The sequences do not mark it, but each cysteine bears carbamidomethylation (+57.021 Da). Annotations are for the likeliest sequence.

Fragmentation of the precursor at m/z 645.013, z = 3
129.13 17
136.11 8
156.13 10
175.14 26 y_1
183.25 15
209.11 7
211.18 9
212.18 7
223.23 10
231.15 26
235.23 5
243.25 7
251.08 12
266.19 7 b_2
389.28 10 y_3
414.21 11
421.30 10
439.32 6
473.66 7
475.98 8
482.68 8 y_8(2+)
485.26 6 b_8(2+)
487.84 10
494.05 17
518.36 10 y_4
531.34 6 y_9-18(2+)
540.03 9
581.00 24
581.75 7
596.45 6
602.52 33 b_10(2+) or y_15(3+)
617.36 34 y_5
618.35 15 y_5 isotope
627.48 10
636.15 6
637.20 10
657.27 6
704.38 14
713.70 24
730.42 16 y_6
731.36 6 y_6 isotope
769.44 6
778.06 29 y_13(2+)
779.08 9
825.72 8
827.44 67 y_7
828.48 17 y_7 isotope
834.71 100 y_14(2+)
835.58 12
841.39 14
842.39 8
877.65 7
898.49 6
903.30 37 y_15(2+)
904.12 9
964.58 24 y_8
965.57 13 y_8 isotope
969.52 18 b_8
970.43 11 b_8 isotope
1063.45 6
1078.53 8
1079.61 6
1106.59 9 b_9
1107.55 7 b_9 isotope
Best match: KHLEINPDHPIVETLR and a sodium ion in place of a proton (+21.982 Da), position not fixed by the fragments - good
Source protein: Heat shock protein HSP 90-beta (HSP90AB1, P08238); Location: 624-639; Species: Homo sapiens

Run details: Sample origin: Homo sapiens. Recorded for this sample: run type: fraction series; strain: HCCLM3; material: cultured cells; health: hepatocellular carcinoma; medium: DMEM with 10% fetal bovine serum; extract: whole-cell lysate tryptic peptides, high-pH reversed-phase fractionated; fraction: 4. The sample was digested using trypsin. The instrument was Q Exactive HF, and the fragmentation method was HCD. Fragment m/z values are accurate only to about 0.5.